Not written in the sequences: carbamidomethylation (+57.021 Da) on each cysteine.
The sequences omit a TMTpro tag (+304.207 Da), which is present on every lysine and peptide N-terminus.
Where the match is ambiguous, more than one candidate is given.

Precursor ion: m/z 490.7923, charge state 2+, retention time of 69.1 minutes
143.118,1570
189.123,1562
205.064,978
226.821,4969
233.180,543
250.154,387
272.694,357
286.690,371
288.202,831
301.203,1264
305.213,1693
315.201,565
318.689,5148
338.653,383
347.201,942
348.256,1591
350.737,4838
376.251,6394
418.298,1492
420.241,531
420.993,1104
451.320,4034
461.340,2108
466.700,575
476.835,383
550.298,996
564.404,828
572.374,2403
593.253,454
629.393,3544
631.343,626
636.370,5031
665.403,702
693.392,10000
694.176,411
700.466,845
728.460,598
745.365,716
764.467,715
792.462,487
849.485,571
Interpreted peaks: 693.392 b4, 376.251 b1, 636.370 b3, 629.393 b4-64, 572.374 b3-64, 461.340 a2, 305.213 cleaved tag, 348.256 a1, 189.123 y2, 764.467 a5, 728.460 b5-64, 849.485 b6, 792.462 b5
Call: AIM[+15.9949]GVGL [50%]; AIM[+15.9949]GVGI [50%]

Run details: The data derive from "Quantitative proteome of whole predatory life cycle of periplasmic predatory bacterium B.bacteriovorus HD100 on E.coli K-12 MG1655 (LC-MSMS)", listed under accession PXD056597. The sample originates from Bdellovibrio bacteriovorus HD100. The sample: strain: HD100 and K-12 MG1655; material: cell pellet; genotype: wild type; medium: Ca/HEPES buffer. The protease here was trypsin. Tandem mass spectra were obtained on Orbitrap Fusion Lumos.